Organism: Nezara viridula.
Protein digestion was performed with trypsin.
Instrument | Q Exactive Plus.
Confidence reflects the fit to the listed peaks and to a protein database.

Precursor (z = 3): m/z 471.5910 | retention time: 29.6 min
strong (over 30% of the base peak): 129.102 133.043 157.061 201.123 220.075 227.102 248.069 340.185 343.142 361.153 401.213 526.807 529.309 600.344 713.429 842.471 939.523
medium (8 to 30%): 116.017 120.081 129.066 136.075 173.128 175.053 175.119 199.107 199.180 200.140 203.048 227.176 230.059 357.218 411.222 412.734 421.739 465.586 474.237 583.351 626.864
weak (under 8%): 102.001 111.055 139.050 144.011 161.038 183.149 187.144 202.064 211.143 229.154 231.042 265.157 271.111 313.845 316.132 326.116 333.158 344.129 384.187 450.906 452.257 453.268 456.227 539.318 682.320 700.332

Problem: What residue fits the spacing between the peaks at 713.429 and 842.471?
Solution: A gap of 129.042 fits glutamate (E), residue mass 129.043.

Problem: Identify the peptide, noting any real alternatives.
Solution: C[Carbamidomethyl]SILPEIAKPER
Assignment confidence: very high

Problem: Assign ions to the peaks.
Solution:
m/z 526.807: y_9^2
m/z 939.523: y_8
m/z 600.344: y_5
m/z 133.043: a_1
m/z 401.213: y_3
m/z 227.102: int. PE
m/z 220.075: a_2
m/z 713.429: y_6
m/z 248.069: b_2
m/z 529.309: y_4
m/z 343.142: b_3-18
m/z 340.185: int. LPE
m/z 361.153: b_3
m/z 201.123: int. SI
m/z 842.471: y_7
m/z 199.180: int. IL-28
m/z 175.119: y_1
m/z 199.107: int. PE-28
m/z 357.218: y_6^2
m/z 173.128: int. SI-28
m/z 421.739: y_7^2
m/z 583.351: y_10^2
m/z 230.059: b_2-18
m/z 465.586: precursor-18^3
m/z 626.864: y_11^2
m/z 412.734: y_7-18^2
m/z 411.222: int. PEIA
m/z 474.237: b_4
m/z 227.176: int. IL
m/z 200.140: int. AK
m/z 682.320: b_6-18
m/z 453.268: int. ILPE
m/z 183.149: int. LP-28
m/z 265.157: y_4^2
m/z 456.227: b_4-18
m/z 539.318: int. PEIAK
m/z 700.332: b_6
m/z 333.158: a_3
m/z 384.187: y_3-17
m/z 211.143: int. LP

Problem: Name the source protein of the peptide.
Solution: Translocon Sec61/SecY plug domain-containing protein (NEZAVI_LOCUS1936, A0A9P0E6C2), residues 13 to 24.

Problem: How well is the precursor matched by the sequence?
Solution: A theoretical m/z of 471.5904 puts the error at +1.3 ppm.